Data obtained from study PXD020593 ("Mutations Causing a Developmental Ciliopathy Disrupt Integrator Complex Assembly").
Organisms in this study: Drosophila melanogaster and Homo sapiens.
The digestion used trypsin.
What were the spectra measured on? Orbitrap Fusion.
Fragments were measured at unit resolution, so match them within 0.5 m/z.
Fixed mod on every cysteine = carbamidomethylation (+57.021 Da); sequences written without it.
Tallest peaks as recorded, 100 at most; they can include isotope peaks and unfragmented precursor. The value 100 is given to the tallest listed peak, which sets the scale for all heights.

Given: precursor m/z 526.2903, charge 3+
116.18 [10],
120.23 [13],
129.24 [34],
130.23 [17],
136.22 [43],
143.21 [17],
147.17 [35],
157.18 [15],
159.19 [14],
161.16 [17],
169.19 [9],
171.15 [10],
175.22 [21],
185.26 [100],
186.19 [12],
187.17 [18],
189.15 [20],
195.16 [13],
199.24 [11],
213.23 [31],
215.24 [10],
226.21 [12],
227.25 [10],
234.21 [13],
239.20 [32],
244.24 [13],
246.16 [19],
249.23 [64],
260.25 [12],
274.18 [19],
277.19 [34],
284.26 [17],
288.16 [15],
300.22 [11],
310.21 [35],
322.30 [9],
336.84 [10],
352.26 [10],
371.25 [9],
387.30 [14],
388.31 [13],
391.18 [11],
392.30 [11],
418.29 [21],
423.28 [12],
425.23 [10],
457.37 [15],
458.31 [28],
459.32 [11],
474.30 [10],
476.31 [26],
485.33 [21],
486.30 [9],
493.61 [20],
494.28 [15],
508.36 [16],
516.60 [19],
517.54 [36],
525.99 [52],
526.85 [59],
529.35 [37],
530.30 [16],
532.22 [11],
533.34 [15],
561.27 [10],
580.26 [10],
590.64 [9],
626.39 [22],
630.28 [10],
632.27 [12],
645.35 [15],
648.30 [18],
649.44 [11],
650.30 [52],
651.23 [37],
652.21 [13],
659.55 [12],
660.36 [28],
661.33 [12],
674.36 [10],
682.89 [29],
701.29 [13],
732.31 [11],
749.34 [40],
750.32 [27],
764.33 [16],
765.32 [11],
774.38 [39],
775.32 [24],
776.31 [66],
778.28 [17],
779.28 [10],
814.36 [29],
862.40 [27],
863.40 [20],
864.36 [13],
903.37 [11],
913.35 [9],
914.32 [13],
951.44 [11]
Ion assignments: Imm-Y (136.22), y1 (147.17), a2 (185.26), b2-H2O (195.16), b2 (213.23), y4++ (277.19), y2 (310.21), y3 (425.23), y8++ (476.31), b5-H2O (494.28), y9++ (533.34), b6 or y11++ (626.39), y5 (650.30), y12++ (682.89)
Possible identities:
  VILADNSTIPKDYK (0.99)
Chemical formula: C71H117N17O23
Error: -1.1 ppm
Explained intensity: 23%
Bonds covered: 8 of 13
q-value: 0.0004
Species: Drosophila melanogaster
Order not fixed by the main ion series: V1-I2, L3-D5, S7-I9